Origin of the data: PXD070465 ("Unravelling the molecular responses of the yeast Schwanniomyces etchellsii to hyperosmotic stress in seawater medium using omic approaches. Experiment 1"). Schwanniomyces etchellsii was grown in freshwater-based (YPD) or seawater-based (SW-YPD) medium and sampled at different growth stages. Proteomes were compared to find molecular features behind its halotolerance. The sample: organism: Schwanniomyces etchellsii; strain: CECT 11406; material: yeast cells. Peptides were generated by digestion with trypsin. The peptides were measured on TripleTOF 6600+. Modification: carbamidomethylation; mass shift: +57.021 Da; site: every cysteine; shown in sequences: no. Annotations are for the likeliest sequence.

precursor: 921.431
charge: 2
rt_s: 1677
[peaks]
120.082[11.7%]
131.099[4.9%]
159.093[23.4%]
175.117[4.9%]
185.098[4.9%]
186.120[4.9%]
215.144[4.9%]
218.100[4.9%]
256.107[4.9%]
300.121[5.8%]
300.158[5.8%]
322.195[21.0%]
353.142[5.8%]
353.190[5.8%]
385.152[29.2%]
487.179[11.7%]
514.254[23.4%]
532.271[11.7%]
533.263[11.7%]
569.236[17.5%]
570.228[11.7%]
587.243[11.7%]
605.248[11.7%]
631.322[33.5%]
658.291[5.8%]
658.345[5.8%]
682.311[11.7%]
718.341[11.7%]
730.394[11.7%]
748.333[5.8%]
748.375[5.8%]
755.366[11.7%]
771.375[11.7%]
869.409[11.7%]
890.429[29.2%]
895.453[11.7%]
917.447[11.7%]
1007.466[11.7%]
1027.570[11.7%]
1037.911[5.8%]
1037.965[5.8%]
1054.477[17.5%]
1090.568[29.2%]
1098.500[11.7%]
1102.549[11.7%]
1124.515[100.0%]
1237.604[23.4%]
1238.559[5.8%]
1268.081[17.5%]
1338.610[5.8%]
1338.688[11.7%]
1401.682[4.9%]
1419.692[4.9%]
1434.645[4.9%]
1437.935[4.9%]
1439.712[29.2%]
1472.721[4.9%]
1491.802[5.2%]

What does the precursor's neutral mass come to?
Neutral mass: 1840.847 Da; formula: (m/z − 1.00728) × 2.

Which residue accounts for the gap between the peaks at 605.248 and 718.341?
The gap is 113.093, which matches leucine or isoleucine (L/I), residue mass 113.084.

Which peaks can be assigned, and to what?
{"imm F": 120.082, "imm W": 159.093, "y1": 175.117, "b2-H2O": 256.107, "b3-H2O": 385.152, "b5-H2O": 587.243, "b5": 605.248, "y5": 631.322, "b6": 718.341, "y6": 730.394, "b7-H2O": 771.375, "y7": 890.429, "y9": 1124.515, "y10": 1237.604, "y12": 1439.712}

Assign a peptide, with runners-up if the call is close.
WSETTIAYCVPPDFR (confidence 0.99)

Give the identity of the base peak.
The signal at m/z 1124.515 corresponds to y9, namely the last 9 residues (AYCVPPDFR), charge 1+.